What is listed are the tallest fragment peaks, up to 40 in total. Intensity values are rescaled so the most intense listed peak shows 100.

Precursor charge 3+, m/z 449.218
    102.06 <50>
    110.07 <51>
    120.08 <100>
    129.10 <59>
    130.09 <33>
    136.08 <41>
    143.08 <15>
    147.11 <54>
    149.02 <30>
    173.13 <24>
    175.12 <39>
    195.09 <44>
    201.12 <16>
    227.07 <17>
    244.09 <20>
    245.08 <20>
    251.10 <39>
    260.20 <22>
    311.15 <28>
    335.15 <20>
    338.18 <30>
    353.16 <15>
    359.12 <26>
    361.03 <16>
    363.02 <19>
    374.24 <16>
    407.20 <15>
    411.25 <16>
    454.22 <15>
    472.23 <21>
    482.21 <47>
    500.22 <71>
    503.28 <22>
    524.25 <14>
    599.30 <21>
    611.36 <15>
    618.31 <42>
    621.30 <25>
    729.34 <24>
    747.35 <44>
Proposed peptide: GHGTFVEDENIK (99%)
Calculated monoisotopic mass: 1344.6310 Da
Bond coverage: 9 of 11
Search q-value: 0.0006
Order taken from the database: G1-H2, G3-T4
Explained peaks: 120.08 Imm-F; 500.22 b(5); 129.10 y(1)-H2O; 147.11 y(1); 110.07 Imm-H; 102.06 Imm-E; 482.21 b(5)-H2O; 747.35 y(6); 195.09 b(2); 618.31 y(5); 130.09 y(1)-NH3; 359.12 int DEN; 729.34 y(6)-H2O; 503.28 y(4); 260.20 y(2); 599.30 b(6); 472.23 a(5); 335.15 b(4)-H2O; 245.08 int ED; 244.09 int EN; 227.07 int ED-H2O; 374.24 y(3); 353.16 b(4)

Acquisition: Sample: Drosophila melanogaster. Digestion protease: trypsin. Recorded with HCD fragmentation (instrument: Q Exactive).